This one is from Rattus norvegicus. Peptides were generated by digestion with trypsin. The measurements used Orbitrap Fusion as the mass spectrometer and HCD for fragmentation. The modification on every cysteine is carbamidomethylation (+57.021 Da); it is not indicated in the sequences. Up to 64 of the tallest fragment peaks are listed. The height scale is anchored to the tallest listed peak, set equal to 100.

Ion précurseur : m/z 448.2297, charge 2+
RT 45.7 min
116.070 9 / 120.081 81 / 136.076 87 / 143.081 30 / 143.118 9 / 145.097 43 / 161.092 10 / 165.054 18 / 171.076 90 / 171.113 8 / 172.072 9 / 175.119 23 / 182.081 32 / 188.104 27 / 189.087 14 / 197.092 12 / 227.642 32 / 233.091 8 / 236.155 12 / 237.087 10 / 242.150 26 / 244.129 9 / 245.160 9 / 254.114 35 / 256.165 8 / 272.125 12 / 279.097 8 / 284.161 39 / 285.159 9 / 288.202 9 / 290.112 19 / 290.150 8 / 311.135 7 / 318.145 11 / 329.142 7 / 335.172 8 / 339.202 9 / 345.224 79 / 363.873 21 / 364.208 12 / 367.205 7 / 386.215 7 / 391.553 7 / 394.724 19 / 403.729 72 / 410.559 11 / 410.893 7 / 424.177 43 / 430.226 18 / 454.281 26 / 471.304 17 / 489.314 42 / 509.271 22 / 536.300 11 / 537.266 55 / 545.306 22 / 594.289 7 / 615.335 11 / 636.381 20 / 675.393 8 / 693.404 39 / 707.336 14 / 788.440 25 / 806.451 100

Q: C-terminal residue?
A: Tyrosine [Y].

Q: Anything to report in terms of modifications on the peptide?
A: The answer is no.

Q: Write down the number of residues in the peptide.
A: Length: 8 residues.

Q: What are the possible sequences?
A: STIQLGNY (fairly confident)

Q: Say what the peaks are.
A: 182.081 y1, 594.289 y5, 189.087 b2, 430.226 b4, 279.097 y2-NH3, 171.076 b2-H2O, 284.161 b3-H2O, 161.092 a2, 136.076 Imm-Y

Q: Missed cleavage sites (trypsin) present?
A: None were missed.

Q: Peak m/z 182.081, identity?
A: It is y1 at m/z 182.081: the last residue (Y), charge 1+.